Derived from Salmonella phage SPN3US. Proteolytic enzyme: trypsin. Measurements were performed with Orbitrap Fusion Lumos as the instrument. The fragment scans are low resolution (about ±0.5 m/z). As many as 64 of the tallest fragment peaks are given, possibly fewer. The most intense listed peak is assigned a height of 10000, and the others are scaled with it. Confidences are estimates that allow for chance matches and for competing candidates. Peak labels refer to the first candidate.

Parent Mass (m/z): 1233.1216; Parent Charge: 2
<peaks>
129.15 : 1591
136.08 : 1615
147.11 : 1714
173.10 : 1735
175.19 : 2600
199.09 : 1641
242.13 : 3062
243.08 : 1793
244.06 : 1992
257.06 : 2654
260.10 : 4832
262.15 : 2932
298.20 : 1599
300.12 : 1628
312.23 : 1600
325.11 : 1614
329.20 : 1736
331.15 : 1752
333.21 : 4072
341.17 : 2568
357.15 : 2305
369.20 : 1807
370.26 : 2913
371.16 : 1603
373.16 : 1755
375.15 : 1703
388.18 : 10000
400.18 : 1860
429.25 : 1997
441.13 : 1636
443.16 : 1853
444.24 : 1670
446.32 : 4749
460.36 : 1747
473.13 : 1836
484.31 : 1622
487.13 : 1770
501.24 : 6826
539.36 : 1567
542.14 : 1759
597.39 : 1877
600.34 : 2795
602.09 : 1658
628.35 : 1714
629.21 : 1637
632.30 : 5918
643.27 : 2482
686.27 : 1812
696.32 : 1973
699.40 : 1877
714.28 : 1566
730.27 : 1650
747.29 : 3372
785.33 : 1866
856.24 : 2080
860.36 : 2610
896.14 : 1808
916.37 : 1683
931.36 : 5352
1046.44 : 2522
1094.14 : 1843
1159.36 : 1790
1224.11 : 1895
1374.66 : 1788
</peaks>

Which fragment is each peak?
y1 175.19; y2 262.15; y3 333.21; y4 446.32; y6 632.30; y7 747.29; y8 860.36; y9 931.36; y10 1046.44; y13 1374.66; b2 260.10; b3 388.18; b4 501.24; b5 600.34; y4-NH3 429.25; b2-H2O 242.13; b4-NH3 484.31; precursor-H2O++ 1224.11

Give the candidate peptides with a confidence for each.
MQQLVSEFQNTLDALDSVIASR
ID confidence: 0.99

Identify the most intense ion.
m/z 388.18 corresponds to b3, i.e. the first 3 residues (MQQ), charge 1+.

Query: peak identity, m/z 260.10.
m/z 260.10 is identified as b2, representing the first 2 residues (MQ), charge 1+.

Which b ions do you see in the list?
b2, b3, b4 and b5.